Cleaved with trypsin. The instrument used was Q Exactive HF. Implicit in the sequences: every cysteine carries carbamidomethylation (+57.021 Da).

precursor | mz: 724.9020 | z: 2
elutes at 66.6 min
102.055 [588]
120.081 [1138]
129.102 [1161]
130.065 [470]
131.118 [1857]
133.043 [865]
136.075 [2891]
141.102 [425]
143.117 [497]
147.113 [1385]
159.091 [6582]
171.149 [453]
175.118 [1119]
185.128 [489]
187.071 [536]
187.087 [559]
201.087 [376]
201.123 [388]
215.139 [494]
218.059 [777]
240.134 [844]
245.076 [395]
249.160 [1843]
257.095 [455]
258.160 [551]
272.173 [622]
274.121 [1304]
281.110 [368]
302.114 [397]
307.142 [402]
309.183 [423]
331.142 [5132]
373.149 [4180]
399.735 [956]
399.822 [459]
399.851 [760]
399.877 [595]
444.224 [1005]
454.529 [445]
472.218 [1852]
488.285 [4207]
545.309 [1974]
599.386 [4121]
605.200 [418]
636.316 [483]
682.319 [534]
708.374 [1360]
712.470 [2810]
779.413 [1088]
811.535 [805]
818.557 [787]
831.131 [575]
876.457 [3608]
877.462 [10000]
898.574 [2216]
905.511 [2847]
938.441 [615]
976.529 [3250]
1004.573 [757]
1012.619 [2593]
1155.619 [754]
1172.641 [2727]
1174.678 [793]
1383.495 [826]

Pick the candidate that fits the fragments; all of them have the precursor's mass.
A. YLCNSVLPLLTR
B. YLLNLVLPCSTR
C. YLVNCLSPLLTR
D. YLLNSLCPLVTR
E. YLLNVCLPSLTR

A = YLCNSVLPLLTR.

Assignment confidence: 99%
Matched peaks: C(cam) immonium 133.043; Y immonium 136.075; y1 175.118; a2 249.160; y5 599.386; y6 712.470; y7 811.535; y8 898.574; y9 1012.619; b10-H2O 1155.619; y10 1172.641
Probable co-eluting peptide: ADWVVPAYGPPFK, 2+, precursor 723.87. Ions: y1 147.113; b2 187.071; b3 373.149; b4 472.218; y4 488.285; y5 545.309; y6 708.374; y8 876.457